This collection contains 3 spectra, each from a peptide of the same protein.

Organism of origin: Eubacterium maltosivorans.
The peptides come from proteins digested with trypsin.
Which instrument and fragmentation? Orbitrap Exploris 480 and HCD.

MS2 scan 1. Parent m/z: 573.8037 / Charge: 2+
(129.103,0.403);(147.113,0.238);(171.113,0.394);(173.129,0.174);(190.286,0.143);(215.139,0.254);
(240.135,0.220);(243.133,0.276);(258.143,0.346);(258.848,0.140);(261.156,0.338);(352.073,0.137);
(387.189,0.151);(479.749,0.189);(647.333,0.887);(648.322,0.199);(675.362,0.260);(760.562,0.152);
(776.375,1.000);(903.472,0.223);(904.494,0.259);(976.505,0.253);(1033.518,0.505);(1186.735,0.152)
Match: LGSLEGSEINK (very high)
Annotation: y1-H2O (129.10); y1 (147.11); b2 (171.11); internal LE-CO (215.14); b3-H2O (240.14); internal LE (243.13); b3 (258.14); y2 (261.16); internal GSLE (387.19); y9-H2O++ (479.75); y6 (647.33); y7 (776.38); y9 (976.51); y10 (1033.52)

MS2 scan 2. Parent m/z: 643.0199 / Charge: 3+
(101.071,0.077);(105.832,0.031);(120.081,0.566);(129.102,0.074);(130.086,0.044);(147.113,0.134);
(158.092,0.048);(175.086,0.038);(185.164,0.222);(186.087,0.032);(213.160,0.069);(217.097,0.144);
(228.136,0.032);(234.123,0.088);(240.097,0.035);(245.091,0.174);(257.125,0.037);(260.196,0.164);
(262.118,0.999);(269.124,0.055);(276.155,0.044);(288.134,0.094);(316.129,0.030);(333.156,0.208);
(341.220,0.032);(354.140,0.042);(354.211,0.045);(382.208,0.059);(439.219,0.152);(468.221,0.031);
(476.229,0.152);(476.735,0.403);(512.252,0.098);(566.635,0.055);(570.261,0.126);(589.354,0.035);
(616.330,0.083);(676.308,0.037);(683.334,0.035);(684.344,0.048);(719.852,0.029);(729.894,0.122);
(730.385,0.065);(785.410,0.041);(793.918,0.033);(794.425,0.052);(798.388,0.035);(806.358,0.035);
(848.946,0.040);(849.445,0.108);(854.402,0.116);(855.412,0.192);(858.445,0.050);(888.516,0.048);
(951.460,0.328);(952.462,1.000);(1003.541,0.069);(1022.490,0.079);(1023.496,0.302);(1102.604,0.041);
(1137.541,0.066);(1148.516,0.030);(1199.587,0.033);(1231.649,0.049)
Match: LVQQGGIEVDGNKITDIK (very high)
Annotation: imm. Q (101.07); y1-H2O (129.10); y1-NH3 (130.09); y1 (147.11); a2 (185.16); b2 (213.16); y2 (260.20); b3 (341.22); y5 (589.35); y11++ (616.33); y14++ (729.89); y15-NH3++ (785.41); y15++ (793.92); y15++ iso1 (794.43); y16-H2O++ (848.95); y16-NH3++ (849.45); y8 (888.52); y9 (1003.54); y10 (1102.60); y11 (1231.65)
Probably co-isolated: FNAPGNIMYEK (2+, m/z 642.31): b2 (262.12); y2 (276.16); b3 (333.16); y3 (439.22); y4 (570.26); y7 (854.40); y8 (951.46); y9 (1022.49)

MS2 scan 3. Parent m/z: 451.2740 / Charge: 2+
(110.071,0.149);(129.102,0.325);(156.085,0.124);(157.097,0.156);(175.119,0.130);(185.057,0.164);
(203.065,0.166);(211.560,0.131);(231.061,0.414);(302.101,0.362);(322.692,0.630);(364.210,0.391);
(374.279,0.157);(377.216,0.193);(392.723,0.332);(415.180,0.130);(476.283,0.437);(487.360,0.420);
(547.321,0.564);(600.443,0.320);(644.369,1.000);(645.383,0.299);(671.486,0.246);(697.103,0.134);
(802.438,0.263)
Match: DDAIIVKK (high)
Annotation: y1-H2O (129.10); a2 (203.07); b2 (231.06); b3 (302.10); y3 (374.28); b4 (415.18); y4 (487.36); y5 (600.44); y6 (671.49)

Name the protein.
Tyrosine--tRNA ligase (tyrS, A0A4P9C8D3).

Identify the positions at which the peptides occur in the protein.
LGSLEGSEINK (279-289), LVQQGGIEVDGNKITDIK (363-380), DDAIIVKK (390-397).

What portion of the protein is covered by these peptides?
They cover 37 of 408 residues (9%).